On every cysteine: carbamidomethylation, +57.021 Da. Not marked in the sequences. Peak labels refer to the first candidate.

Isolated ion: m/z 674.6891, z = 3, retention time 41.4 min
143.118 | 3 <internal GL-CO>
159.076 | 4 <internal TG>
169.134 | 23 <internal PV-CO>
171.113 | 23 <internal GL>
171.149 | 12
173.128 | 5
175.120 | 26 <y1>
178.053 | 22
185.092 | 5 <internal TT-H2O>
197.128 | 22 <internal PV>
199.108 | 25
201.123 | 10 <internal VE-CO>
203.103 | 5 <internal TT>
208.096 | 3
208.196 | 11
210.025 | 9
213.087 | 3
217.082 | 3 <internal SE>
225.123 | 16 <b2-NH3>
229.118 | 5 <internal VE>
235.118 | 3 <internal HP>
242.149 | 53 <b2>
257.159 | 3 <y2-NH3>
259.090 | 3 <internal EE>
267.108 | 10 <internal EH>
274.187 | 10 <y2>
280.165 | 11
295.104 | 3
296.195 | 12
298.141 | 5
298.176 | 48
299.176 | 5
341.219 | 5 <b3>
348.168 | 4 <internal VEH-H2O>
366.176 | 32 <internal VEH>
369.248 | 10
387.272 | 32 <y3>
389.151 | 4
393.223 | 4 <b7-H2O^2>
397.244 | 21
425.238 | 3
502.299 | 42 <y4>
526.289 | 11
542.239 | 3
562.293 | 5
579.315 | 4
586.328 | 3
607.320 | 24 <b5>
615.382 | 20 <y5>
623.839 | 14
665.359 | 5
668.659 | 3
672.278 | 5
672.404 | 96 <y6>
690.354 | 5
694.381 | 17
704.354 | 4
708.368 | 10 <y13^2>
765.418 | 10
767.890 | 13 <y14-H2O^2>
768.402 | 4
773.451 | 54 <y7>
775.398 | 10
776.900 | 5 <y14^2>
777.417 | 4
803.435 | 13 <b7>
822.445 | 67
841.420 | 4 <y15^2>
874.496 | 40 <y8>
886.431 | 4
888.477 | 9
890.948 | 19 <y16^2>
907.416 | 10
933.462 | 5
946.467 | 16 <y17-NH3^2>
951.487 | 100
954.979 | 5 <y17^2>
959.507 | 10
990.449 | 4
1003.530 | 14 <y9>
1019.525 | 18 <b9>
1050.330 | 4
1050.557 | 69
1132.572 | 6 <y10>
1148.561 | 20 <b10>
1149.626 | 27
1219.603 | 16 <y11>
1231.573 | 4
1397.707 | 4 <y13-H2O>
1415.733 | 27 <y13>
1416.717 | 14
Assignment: LQVEHPVSEETTGLDLVR
How sure: 99%
Other contenders: none close
Molecular formula: C87H144N24O31
Mass error: +1.3 ppm
Share of listed intensity explained: 54%
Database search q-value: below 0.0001
Source protein: Biotin-dependent acyl-coenzyme A carboxylase alpha3 subunit (RAM_04760, A0A9R0U6B7)
Stretches of unproven order: P6-V7

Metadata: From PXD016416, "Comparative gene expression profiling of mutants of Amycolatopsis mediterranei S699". Biological source: Amycolatopsis mediterranei S699. Experimental condition: material: cells. The peptides result from digestion with trypsin. Source instrument: Q Exactive.